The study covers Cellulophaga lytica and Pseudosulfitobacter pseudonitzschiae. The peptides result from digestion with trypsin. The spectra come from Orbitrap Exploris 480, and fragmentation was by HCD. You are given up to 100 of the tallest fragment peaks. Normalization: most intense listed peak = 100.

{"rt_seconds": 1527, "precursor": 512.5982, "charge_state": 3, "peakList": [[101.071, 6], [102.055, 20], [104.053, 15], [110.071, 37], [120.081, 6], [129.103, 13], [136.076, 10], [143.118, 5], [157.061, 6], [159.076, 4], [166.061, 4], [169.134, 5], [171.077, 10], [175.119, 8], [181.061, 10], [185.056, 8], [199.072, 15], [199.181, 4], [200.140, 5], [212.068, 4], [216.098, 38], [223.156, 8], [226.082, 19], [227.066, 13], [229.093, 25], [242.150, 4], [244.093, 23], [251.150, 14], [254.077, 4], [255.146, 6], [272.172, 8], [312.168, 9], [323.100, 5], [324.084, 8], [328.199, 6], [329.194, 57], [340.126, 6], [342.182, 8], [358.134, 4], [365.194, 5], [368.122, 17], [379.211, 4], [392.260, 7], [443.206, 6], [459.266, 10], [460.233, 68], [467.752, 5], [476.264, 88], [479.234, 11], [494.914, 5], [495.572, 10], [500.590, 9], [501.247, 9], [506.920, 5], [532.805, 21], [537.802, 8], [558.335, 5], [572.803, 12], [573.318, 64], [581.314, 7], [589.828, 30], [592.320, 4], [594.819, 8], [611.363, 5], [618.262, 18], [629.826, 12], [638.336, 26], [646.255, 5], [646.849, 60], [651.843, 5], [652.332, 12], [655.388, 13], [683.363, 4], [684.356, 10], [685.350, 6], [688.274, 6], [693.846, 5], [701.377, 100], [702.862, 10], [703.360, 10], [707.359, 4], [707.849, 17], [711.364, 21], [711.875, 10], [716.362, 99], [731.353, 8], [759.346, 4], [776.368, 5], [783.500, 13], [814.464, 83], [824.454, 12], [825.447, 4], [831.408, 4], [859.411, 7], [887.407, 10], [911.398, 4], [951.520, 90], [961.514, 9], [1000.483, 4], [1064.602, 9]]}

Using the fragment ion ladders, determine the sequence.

A neutral mass of 1534.773 Da follows from the precursor at m/z 512.5982 with charge 3+.

The y series is read from the C-terminus and starts from water plus a proton (19.018):
y1 175.119: +156.101 = R
y2 272.172: +97.053 = P
y3 329.194: +57.022 = G
y4 460.233: +131.039 = M
y5 573.318: +113.085 = L/I
y6 701.377: +128.059 = Q
y7 814.464: +113.087 = L/I
y8 951.520: +137.056 = H
y9 1064.602: +113.082 = L/I
End of the y ladder to MH+: 471.18 = a stretch of undetermined residues

b ladder (N-terminus first), start = proton (1.007):
b2 244.093: +243.086 = a gap (could be D + Q, or E + N, or G + W, in either order)
b3 358.134: +114.041 = N

Joining the ladders at b 358.134 and y 1064.602: 114.05 = N

The steps fix <gap 243.086>NNLHLQLMGPR, where a mass stands for residues that they leave open. L is written for L/I.

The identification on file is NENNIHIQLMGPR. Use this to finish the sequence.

Gap 243.086 -> NE (243.086)
Whole peptide: calculated 1534.767 Da, measured 1534.773.

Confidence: 0.99
Peaks accounted for: 175.119 [y1]; 272.172 [y2]; 329.194 [y3]; 460.233 [y4]; 573.318 [y5]; 701.377 [y6]; 814.464 [y7]; 951.520 [y8]; 476.264 [y8^2]; 1064.602 [y9]; 532.805 [y9^2]; 589.828 [y10^2]; 646.849 [y11^2]; 711.364 [y12^2]; 244.093 [b2]; 358.134 [b3]; 255.146 [y2-17]; 312.168 [y3-17]; 443.206 [y4-17]; 684.356 [y6-17]; 467.752 [y8-17^2]; 581.314 [y10-17^2]; 638.336 [y11-17^2]; 702.862 [y12-17^2]; 226.082 [b2-18]; 227.066 [b2-17]; 340.126 [b3-18]; 216.098 [a2]; 506.920 [precursor-17^3]; 223.156 [IH-28 internal]; 229.093 [NN internal]; 242.150 [IQ internal]; 251.150 [IH internal]; 365.194 [NIH internal]; 379.211 [HIQ internal]; 479.234 [NNIH internal]; 101.071 [immonium Q]; 102.055 [immonium E]; 104.053 [immonium M]; 110.071 [immonium H]; 703.360 [y12-17^2 M+1]